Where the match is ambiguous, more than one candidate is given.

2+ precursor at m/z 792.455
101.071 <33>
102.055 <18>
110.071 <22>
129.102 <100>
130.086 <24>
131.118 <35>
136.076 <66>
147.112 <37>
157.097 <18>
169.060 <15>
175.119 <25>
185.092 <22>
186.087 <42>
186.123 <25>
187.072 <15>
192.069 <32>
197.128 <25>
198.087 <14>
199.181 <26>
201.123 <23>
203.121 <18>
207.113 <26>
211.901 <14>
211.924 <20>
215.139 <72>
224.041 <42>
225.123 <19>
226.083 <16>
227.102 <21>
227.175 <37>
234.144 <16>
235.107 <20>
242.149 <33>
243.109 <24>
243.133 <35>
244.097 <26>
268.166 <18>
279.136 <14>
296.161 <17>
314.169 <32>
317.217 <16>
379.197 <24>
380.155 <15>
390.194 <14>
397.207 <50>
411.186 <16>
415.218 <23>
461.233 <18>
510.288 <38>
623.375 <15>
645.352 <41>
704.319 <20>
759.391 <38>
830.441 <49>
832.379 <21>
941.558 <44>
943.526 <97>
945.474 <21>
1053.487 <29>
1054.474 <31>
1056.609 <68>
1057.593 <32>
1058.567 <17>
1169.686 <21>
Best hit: ELATIIIANPNTVSK
Conf.: almost certain, 99%
Runners-up: n/a
PTMs: none
Molecular formula: C70H122N18O23
Theoretical neutral mass: 1582.8930 Da
Matched intensity: 43%
Bond coverage: 10 of 14
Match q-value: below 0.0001
Source protein: HTH-type transcriptional repressor YtrA (ytrA, O34712)
Location: 40-54
Taxon: Bacillus subtilis
Order not shown by the fragments: E1-L2, P10-V13
Peak annotations: 147.112 y1 +K | 234.144 y2 +S | 645.352 y6 | 759.391 y7 +N | 830.441 y8 +A | 943.526 y9 +I | 1056.609 y10 +I | 1169.686 y11 +I | 243.133 b2 +EL | 314.169 b3 +A | 415.218 b4 +T | 129.102 y1-H2O | 130.086 y1-NH3 | 225.123 b2-H2O | 296.161 b3-H2O | 397.207 b4-H2O | 510.288 b5-H2O | 623.375 b6-H2O | 102.055 a1 | 215.139 a2

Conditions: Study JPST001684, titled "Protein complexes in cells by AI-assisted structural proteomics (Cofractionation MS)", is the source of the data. The specimen is from Bacillus subtilis subsp. subtilis str. 168. Recorded for this sample: strain: 168. Digestion protease: trypsin. Instrument | Q Exactive.